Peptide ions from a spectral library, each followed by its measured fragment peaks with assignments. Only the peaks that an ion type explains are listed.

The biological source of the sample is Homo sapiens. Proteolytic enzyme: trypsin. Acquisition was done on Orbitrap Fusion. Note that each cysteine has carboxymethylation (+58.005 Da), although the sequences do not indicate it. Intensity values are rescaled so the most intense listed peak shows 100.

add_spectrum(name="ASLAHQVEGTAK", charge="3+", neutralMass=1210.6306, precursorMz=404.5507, m_z=[110.071, 129.102, 130.086, 131.082, 147.113, 159.077, 201.124, 218.150, 376.221, 435.231, 470.750, 505.265, 604.330, 715.366, 732.396, 869.460], relInt=[59, 100, 39, 22, 49, 18, 20, 12, 12, 40, 13, 11, 11, 14, 30, 15], label=["H immonium", "y1-18", "y1-17", "a2", "y1", "b2", "y2-17", "y2", "y4", "y8^2+", "y9^2+", "y5", "y6", "y7-17", "y7", "y8"])
Match confidence: high, 99%

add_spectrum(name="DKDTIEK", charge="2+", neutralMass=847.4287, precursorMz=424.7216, m_z=[129.102, 130.086, 147.113, 187.144, 215.139, 217.082, 226.119, 227.103, 243.134, 244.130, 258.145, 276.156, 312.157, 330.168, 341.147, 358.697, 359.158, 367.210, 389.242, 415.719, 416.214, 442.195, 459.211, 460.207, 490.291, 545.298, 555.280, 573.291, 587.308, 605.318], relInt=[100, 32, 39, 5, 5, 7, 23, 6, 5, 10, 33, 29, 17, 4, 6, 10, 10, 13, 9, 6, 8, 6, 5, 9, 17, 5, 4, 4, 8, 55], label=["y1-18", "y1-17", "y1", "internal TI-28", "internal TI", "internal DT", "b2-18", "b2-17", "internal IE", "b2", "y2-18", "y2", "internal DTI-18", "internal DTI", "b3-18", "y6-17^2+", "b3", "y6^2+", "y3", "p-18^2+", "p-17^2+", "b4-18", "internal DTIE", "b4", "y4", "a5", "b5-18", "b5", "y5-18", "y5"])
Match confidence: high, 99%